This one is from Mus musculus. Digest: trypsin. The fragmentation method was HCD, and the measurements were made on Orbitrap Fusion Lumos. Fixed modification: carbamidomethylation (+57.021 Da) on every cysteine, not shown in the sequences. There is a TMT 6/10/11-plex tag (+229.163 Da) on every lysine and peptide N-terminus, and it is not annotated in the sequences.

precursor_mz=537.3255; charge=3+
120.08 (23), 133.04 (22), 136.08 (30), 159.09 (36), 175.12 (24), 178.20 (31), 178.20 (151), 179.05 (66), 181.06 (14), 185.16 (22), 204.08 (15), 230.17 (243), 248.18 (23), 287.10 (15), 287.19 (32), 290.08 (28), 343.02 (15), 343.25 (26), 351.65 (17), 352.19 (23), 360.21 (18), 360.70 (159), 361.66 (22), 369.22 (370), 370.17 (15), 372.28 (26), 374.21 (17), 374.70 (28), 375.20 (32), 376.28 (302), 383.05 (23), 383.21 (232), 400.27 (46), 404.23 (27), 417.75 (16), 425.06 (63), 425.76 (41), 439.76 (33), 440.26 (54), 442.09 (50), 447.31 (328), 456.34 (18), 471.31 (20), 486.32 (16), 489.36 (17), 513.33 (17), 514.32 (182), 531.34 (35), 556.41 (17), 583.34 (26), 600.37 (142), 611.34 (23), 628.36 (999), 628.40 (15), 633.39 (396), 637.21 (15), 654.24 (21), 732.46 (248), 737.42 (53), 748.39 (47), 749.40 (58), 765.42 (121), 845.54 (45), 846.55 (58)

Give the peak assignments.
ion	m/z
y1 +K	376.28
y2 +A	447.31
y3 +W	633.39
y4 +V	732.46
y5 +L	845.54
b1 +G	287.19
b2 +L	400.27
b3 +N	514.32
b4 +N	628.36
b5 +H	765.42
b5(2+)	383.21
b6(2+) +L	439.76
b4-17	611.34
b5-17	748.39
b5-18(2+)	374.21
b5-17(2+)	374.70
a2	372.28
a3	486.32
a4	600.37
a5	737.42
imm. W	159.09
tag ion	230.17

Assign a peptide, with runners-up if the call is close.
GLNNHLVWAK (confidence 99%)

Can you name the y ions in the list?
y1, y2, y3, y4 and y5.

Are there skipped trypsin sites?
Zero.

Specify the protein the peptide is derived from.
Bifunctional phosphoribosylaminoimidazole carboxylase/phosphoribosylaminoimidazole succinocarboxamide synthetase (Paics, Q9DCL9), residues 392 to 401.

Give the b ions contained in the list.
b1, b2, b3, b4, b5 and b6.